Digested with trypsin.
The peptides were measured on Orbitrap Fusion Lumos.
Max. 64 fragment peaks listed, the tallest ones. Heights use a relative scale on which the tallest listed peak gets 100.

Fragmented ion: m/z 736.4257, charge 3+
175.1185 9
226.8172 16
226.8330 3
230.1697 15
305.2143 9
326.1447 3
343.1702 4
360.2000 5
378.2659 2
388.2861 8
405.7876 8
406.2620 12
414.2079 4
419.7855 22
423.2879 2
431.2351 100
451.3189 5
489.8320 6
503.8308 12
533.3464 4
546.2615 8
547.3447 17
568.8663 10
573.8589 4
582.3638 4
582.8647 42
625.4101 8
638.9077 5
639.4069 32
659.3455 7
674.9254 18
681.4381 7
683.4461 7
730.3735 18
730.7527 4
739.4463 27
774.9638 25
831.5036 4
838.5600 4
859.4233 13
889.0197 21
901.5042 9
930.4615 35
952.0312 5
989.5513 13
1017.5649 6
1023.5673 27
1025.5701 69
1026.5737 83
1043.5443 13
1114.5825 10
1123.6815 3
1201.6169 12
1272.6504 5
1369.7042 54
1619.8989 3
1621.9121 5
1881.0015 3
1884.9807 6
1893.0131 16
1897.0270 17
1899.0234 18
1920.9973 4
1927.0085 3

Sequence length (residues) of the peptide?
It contains 16 residues.

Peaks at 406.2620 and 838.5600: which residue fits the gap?
gap=432.2980; residue=lysine (K) with a TMTpro tag; residue mass=432.3021

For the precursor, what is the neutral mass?
Using (m/z − 1.00728) × 3, the mass is 2206.255 Da.

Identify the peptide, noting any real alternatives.
[TMTpro]-TK[TMTpro]PASAIAEAIDAGQR (high)

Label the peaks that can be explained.
y4: 431.2351
y14: 1369.7042
b6²⁺: 582.8647
y9: 930.4615
b7²⁺: 639.4069
b9²⁺: 739.4463
b10²⁺: 774.9638
b2²⁺: 419.7855
b12²⁺: 889.0197
b8²⁺: 674.9254
b5²⁺: 547.3447
y10: 1043.5443
y8: 859.4233
y12: 1201.6169
b1: 406.2620
b4²⁺: 503.8308
y11: 1114.5825
y15²⁺: 901.5042
y1: 175.1185
intact tag: 305.2143
y5: 546.2615
y6: 659.3455
y3: 360.2000
y13: 1272.6504
p-NH3³⁺: 730.7527
b11²⁺: 831.5036
y3-NH3: 343.1702
b2: 838.5600
b6-H2O²⁺: 573.8589
y4-NH3: 414.2079
a1: 378.2659

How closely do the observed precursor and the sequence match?
The calculated m/z is 736.4262, so the error is -0.6 ppm.

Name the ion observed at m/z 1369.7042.
The ion y14 accounts for m/z 1369.7042: the last 14 residues (PASAIAEAIDAGQR), charge 1+.